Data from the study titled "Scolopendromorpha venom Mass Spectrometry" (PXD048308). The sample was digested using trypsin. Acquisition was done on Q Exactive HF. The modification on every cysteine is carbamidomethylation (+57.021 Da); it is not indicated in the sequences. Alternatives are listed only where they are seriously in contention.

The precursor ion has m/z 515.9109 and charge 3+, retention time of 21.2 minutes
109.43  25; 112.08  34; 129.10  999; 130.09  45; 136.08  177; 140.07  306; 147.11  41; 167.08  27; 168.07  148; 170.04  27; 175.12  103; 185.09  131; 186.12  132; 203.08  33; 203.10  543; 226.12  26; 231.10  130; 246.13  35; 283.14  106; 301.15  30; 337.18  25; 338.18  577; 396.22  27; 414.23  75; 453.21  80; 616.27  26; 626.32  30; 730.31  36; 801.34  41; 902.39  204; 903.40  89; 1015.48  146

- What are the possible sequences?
  TEDGKLTANYDYR (confidence 0.99)

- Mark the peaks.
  {"y(1)+": 175.12, "y(2)+": 338.18, "y(3)+": 453.21, "y(4)+": 616.27, "y(5)+": 730.31, "y(6)+": 801.34, "y(7)+": 902.39, "y(8)+": 1015.48, "b(2)+": 231.10, "b(6)-H2O+": 626.32, "a(2)+": 203.10, "internal-GK": 186.12, "internal-DGK": 301.15, "internal-DGKL": 414.23, "Imm-Y": 136.08}

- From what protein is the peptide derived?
  Scol-GGT (A0A646QER6, Hemiscolopendra marginata), residues 552 to 564; the same sequence is also encoded elsewhere (other genes: 3).

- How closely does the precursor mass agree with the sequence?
  That is an error of +0.1 ppm, since the calculated m/z is 515.9108.

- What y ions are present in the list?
  y1, y2, y3, y4, y5, y6, y7 and y8.

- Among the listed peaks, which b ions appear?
  b2.